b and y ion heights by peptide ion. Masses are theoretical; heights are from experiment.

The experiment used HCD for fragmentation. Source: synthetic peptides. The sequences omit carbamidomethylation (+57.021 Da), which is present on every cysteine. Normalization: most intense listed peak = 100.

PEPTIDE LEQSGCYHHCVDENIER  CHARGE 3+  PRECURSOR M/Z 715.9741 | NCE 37
[175.119, 65] (y1)
[243.134, 48] (b2)
[304.162, 15] (y2)
[371.193, 6] (b3)
[417.246, 10] (y3)
[531.289, 38] (y4)
[586.262, 42] (y9^2)
[654.791, 29] (y10^2)
[660.331, 84] (y5)
[736.323, 8] (y11^2)
[775.358, 48] (y6)
[808.317, 3] (b13^2)
[816.338, 8] (y12^2)
[844.849, 20] (y13^2)
[874.427, 41] (y7)
[888.365, 38] (y14^2)
[952.394, 3] (y15^2)
[975.399, 1] (b8)
[1016.915, 7] (y16^2)
[1034.457, 100] (y8)
[1112.458, 2] (b9)
[1171.516, 97] (y9)
[1308.575, 21] (y10)
[1471.638, 5] (y11)

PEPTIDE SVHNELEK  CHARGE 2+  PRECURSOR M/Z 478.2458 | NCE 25
[147.113, 9] (y1)
[187.108, 8] (b2)
[276.155, 3] (y2)
[324.167, 8] (b3)
[385.196, 100] (y6^2)
[389.239, 3] (y3)
[434.730, 7] (y7^2)
[438.210, 2] (b4)
[518.282, 2] (y4)
[567.252, 4] (b5)
[632.325, 16] (y5)
[680.336, 5] (b6)
[769.384, 30] (y6)
[809.379, 8] (b7)

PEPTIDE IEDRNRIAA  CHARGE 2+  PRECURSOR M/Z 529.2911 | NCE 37
[161.092, 16] (y2)
[243.134, 16] (b2)
[350.714, 61] (y6^2)
[358.161, 2] (b3)
[392.707, 39] (b6^2)
[408.228, 100] (y7^2)
[430.277, 5] (y4)
[449.249, 8] (b7^2)
[472.749, 7] (y8^2)
[484.767, 8] (b8^2)
[514.262, 4] (b4)
[544.320, 12] (y5)
[628.305, 3] (b5)

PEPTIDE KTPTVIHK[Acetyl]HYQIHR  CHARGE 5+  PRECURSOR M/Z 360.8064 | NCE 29
[156.593, 6] (y2^2)
[175.119, 84] (y1)
[230.150, 20] (b2)
[285.152, 3] (y6^3)
[312.178, 63] (y2)
[327.203, 9] (b3)
[341.854, 3] (y7^3)
[358.696, 25] (y5^2)
[387.541, 100] (y8^3)
[425.262, 69] (y3)
[427.225, 78] (y6^2)
[458.258, 10] (y10^3)
[491.941, 9] (y11^3)
[512.278, 71] (y7^2)
[553.320, 69] (y4)
[580.807, 93] (y8^2)
[637.349, 28] (y9^2)
[686.883, 6] (y10^2)
[716.384, 66] (y5)
[853.443, 68] (y6)
[1023.548, 27] (y7)

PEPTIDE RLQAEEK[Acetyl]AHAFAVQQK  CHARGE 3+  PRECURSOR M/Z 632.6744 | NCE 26
[147.113, 36] (y1)
[275.171, 12] (y2)
[464.754, 44] (y8^2)
[502.298, 7] (y4)
[553.291, 79] (b9^2)
[573.336, 12] (y5)
[585.325, 12] (y10^2)
[588.810, 59] (b10^2)
[598.331, 9] (b5)
[662.344, 33] (b11^2)
[697.862, 100] (b12^2)
[720.404, 49] (y6)
[727.373, 12] (b6)
[747.397, 99] (b13^2)
[791.441, 62] (y7)
[811.426, 94] (b14^2)
[870.457, 11] (y15^2)
[875.455, 92] (b15^2)
[928.500, 14] (y8)
[968.516, 40] (b8)

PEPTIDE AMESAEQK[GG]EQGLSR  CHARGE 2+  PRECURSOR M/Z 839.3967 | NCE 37
[175.119, 26] (y1)
[203.085, 64] (b2)
[262.151, 40] (y2)
[332.127, 19] (b3)
[375.235, 13] (y3)
[419.159, 11] (b4)
[432.257, 71] (y4)
[490.197, 7] (b5)
[560.315, 75] (y5)
[630.321, 4] (y10^2)
[689.358, 100] (y6)
[931.496, 95] (y7)
[1059.554, 76] (y8)
[1188.597, 80] (y9)
[1259.634, 53] (y10)
[1346.666, 67] (y11)
[1475.708, 34] (y12)

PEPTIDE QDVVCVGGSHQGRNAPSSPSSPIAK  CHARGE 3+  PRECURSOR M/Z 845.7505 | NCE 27
[147.113, 9] (y1)
[218.150, 11] (y2)
[244.093, 24] (b2)
[343.161, 42] (b3)
[428.287, 16] (y4)
[442.230, 18] (b4)
[515.319, 2] (y5)
[602.260, 7] (b5)
[656.354, 2] (y13^2)
[684.865, 13] (y14^2)
[699.404, 9] (y7)
[701.329, 4] (b6)
[748.894, 4] (y15^2)
[783.366, 13] (b15^2)
[817.424, 9] (y16^2)
[889.451, 13] (y18^2)
[917.961, 100] (y19^2)
[967.496, 36] (y20^2)
[970.520, 22] (y10)
[1047.511, 84] (y21^2)
[1054.482, 4] (b21^2)
[1097.045, 44] (y22^2)
[1146.579, 16] (y23^2)
[1159.551, 4] (b23^2)
[1167.521, 4] (b11)
[1195.069, 4] (b24^2)
[1204.093, 7] (y24^2)

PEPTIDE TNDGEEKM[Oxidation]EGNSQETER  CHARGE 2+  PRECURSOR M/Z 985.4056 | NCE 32
[175.119, 47] (y1)
[216.098, 19] (b2)
[331.125, 24] (b3)
[405.209, 43] (y3)
[534.252, 18] (y4)
[646.231, 24] (b6)
[662.310, 21] (y5)
[662.794, 15] (y11^2)
[727.315, 21] (y12^2)
[749.342, 37] (y6)
[820.347, 51] (y14^2)
[863.385, 22] (y7)
[877.860, 35] (y15^2)
[920.407, 100] (y8)
[934.882, 19] (y16^2)
[1049.449, 74] (y9)
[1196.485, 50] (y10)
[1308.501, 16] (b12)
[1324.580, 22] (y11)

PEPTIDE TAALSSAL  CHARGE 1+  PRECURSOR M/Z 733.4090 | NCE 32
[132.102, 2] (y1)
[173.092, 30] (b2)
[203.139, 11] (y2)
[244.129, 100] (b3)
[290.171, 4] (y3)
[357.213, 15] (b4)
[377.203, 5] (y4)
[444.245, 5] (b5)
[490.287, 3] (y5)
[531.277, 4] (b6)
[602.314, 3] (b7)

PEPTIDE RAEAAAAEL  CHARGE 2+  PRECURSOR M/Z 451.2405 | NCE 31
[132.102, 39] (y1)
[250.135, 2] (b5^2)
[261.145, 7] (y2)
[285.653, 8] (b6^2)
[321.172, 6] (b7^2)
[332.182, 2] (y3)
[357.188, 2] (b3)
[385.693, 1] (b8^2)
[428.225, 3] (b4)
[499.262, 21] (b5)
[570.299, 74] (b6)
[641.337, 100] (b7)
[770.379, 83] (b8)

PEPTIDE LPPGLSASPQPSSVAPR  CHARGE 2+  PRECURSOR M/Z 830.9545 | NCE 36
[175.119, 10] (y1)
[211.144, 22] (b2)
[272.172, 12] (y2)
[343.209, 10] (y3)
[365.218, 22] (b4)
[442.277, 2] (y4)
[469.756, 2] (y9^2)
[478.302, 5] (b5)
[513.272, 7] (y10^2)
[529.309, 4] (y5)
[592.307, 4] (y12^2)
[616.341, 2] (y6)
[636.372, 2] (b7)
[713.394, 31] (y7)
[723.404, 2] (b8)
[725.886, 16] (y15^2)
[774.412, 95] (y16^2)
[841.453, 5] (y8)
[938.505, 79] (y9)
[1025.537, 40] (y10)
[1096.575, 26] (y11)
[1183.607, 44] (y12)
[1296.691, 8] (y13)
[1353.712, 18] (y14)
[1450.765, 100] (y15)